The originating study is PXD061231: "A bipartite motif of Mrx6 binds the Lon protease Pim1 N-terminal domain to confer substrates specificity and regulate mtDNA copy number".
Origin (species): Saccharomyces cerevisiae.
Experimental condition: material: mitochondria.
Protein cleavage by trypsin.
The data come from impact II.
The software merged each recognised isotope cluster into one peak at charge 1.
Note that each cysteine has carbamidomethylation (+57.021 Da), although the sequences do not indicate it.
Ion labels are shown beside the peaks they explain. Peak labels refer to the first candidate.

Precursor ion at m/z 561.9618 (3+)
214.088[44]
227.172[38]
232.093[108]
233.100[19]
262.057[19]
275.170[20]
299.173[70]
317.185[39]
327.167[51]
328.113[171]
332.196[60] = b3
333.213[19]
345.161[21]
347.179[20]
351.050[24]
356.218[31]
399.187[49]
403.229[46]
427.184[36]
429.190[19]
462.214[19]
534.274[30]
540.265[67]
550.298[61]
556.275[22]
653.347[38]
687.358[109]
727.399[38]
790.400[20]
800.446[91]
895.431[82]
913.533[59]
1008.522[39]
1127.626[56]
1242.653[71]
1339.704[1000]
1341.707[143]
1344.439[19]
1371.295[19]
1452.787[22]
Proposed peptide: AFLFLARNNEHSHK
Confidence: about even, 60%